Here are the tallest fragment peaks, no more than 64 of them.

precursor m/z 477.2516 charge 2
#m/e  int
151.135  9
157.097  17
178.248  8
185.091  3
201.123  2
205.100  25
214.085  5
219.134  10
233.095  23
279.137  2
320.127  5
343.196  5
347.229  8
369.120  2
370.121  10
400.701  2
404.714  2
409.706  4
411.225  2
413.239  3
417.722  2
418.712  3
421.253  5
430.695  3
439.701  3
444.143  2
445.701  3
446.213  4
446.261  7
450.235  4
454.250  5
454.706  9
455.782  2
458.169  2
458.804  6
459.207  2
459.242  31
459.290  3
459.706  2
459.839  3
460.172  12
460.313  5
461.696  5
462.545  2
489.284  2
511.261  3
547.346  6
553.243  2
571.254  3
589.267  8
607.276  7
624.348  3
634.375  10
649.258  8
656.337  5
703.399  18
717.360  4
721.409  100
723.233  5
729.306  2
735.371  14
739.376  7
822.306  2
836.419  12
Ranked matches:
1. TMSSSIKTV (0.99)
Modifications: none
Elemental formula: C39H72N10O15S
Calculated monoisotopic mass: 952.4899 Da
Precursor error: -1.3 ppm
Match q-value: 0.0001
From protein: Core histone macro-H2A.1 (MACROH2A1, O75367)
Position in protein: 338-346
Protein's organism: Homo sapiens
Neutral mass: 952.489 Da
Stretches of unproven order: T1-M2
Fragment matches: 219.13 is y2 +TV, 347.23 is y3 +K, 460.31 is y4 +I, 547.35 is y5 +S, 634.38 is y6 +S, 721.41 is y7 +S, 233.10 is b2 +TM, 320.13 is b3 +S, 607.28 is b6 +SSI, 735.37 is b7 +K, 836.42 is b8 +T, 418.71 is b8^2+, 201.12 is y2-H2O, 703.40 is y7-H2O, 417.72 is y8-H2O^2+, 589.27 is b6-H2O, 717.36 is b7-H2O, 409.71 is b8-H2O^2+, 205.10 is a2

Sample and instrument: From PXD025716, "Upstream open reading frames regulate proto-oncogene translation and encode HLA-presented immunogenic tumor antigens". Source species: Homo sapiens. Sample conditions: material: CD34-enriched hematopoietic progenitor cells from mobilized blood; clinical group: benign (no hematological malignancy); extract: HLA class I peptides (W6/32 immunoaffinity); method: nano-LC-MS/MS, Orbitrap Fusion Lumos, CID, positive. Protease digestion: not performed. The method of fragmentation was CID.